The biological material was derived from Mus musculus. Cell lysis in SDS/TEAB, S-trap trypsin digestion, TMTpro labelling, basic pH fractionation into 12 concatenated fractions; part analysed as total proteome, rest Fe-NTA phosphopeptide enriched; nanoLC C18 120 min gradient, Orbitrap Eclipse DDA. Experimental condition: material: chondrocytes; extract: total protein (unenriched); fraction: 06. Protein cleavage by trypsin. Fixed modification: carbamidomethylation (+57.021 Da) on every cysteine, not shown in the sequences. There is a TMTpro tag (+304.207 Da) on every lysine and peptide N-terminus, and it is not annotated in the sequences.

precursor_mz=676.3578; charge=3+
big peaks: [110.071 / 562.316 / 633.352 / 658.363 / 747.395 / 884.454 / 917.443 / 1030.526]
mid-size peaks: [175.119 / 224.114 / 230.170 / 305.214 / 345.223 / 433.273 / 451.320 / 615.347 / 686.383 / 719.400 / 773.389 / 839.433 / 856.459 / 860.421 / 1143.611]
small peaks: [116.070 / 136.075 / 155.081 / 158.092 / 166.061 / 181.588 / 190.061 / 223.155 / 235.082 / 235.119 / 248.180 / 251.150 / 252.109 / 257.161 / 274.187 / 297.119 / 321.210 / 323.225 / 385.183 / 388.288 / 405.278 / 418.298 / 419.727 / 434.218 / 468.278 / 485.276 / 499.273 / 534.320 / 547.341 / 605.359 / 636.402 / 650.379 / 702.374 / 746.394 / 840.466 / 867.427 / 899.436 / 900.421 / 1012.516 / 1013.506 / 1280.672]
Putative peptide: QEANHLLGSDGQQAVR
Chance of being right: 99%
Chemical formula: C78[13C]7H140N26[15N]2O29 | Calculated monoisotopic mass: 2026.0517 Da | Precursor error: -0.0 ppm | Matched intensity: 85% | Backbone bonds with an ion: 13 of 15 | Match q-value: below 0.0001 | Protein match: Zinc finger transcription factor Trps1 (Trps1, Q925H1) | Residues: 646-661 | Species: Mus musculus | Measured neutral mass: 2026.052 Da | Order not fixed by the main ion series: G11-Q13
Interpreted peaks: imm H (110.071) | y1-NH3 (158.092) | y1 (175.119) | HL-CO internal (223.155) | NH-CO internal (224.114) | HL internal (251.150) | NH internal (252.109) | y2-NH3 (257.161) | y2 (274.187) | tag ion (305.214) | y3 (345.223) | GQQA internal (385.183) | a1 (405.278) | b1 (433.273) | b5-NH3(2+) (434.218) | b6(2+) (499.273) | a2 (534.320) | b2 (562.316) | a3 (605.359) | b3-H2O (615.347) | b3 (633.352) | y6 (658.363) | a4 (719.400) | b4 (747.395) | y7 (773.389) | a5 (856.459) | y8 (860.421) | b5-NH3 (867.427) | b5 (884.454) | y9-H2O (899.436) | y9-NH3 (900.421) | y9 (917.443) | y10-H2O (1012.516) | y10-NH3 (1013.506) | y10 (1030.526) | y11 (1143.611) | y12 (1280.672)